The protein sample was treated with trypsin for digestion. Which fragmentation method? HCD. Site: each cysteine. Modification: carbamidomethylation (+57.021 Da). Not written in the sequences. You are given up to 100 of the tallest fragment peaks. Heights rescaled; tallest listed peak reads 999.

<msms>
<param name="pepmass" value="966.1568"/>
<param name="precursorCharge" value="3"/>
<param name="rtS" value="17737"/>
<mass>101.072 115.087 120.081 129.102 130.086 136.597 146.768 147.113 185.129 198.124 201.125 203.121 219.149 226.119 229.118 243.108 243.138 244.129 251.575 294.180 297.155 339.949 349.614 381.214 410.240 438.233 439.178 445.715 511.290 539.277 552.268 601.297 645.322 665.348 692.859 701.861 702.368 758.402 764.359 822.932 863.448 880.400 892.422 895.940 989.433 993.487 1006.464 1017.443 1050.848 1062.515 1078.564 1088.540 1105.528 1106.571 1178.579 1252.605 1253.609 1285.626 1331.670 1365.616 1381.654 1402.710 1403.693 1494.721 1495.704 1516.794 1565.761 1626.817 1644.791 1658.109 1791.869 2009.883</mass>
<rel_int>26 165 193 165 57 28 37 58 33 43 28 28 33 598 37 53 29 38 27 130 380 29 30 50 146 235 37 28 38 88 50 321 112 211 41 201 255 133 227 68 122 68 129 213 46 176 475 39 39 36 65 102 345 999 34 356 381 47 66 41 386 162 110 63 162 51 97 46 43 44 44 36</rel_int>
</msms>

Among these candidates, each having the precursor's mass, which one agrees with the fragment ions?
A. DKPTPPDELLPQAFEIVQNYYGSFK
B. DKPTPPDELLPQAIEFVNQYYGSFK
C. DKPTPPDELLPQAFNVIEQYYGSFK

Selected: B, DKPTPPDELLPQAIEFVNQYYGSFK. Matched b and y ion counts: 19 for A, 24 for B and 18 for C.

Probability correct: 99%
Peak identities: 147.113 y(1) | 294.180 y(2) | 381.214 y(3) | 438.233 y(4) | 601.297 y(5) | 764.359 y(6) | 892.422 y(7) | 1006.464 y(8) | 1105.528 y(9) | 1252.605 y(10) | 1381.654 y(11) | 1494.721 y(12) | 1565.761 y(13) | 895.940 y(15)^2 | 244.129 b(2) | 539.277 b(5) | 880.400 b(8) | 993.487 b(9) | 1106.571 b(10) | 1331.670 b(12) | 1402.710 b(13) | 701.861 b(13)^2 | 758.402 b(14)^2 | 822.932 b(15)^2 | 129.102 y(1)-H2O | 130.086 y(1)-NH3 | 989.433 y(8)-NH3 | 226.119 b(2)-H2O | 692.859 b(13)-H2O^2 | 1626.817 b(15)-H2O | 511.290 a(5) | 185.129 int. AI | 243.108 int. NQ | 297.155 int. PQA | 410.240 int. LPQA | 439.178 int. PPDE | 552.268 int. PPDEL | 665.348 int. PPDELL | 101.072 imm(Q) | 120.081 imm(F) | 702.368 b(13)^2+i | 1253.609 y(10)+i